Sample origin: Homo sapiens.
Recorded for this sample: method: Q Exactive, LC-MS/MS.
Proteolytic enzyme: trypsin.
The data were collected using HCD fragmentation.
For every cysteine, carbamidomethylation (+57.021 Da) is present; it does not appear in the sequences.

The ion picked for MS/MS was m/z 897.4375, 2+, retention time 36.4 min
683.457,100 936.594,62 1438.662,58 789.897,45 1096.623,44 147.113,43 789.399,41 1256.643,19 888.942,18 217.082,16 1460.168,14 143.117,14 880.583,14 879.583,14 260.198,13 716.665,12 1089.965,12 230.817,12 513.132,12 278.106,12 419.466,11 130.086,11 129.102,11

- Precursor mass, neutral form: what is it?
  The calculation (m/z − 1.00728) × 2 returns 1792.860 Da.

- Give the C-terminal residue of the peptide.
  Residue: lysine (K).

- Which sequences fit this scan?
  SEGTYCCGPVPVRAIK
Conf.: 99%

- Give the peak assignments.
  y1 147.113, y2 260.198, y6 683.457, y8 879.583, y9 936.594, y10 1096.623, y11 1256.643, y14 2+ 789.399, b2 217.082, y1-H2O 129.102, y1-NH3 130.086, y14 2+ isotope 789.897, y8 isotope 880.583

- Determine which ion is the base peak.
  The annotation at m/z 683.457 is y6, which stands for the last 6 residues (PVRAIK), charge 1+.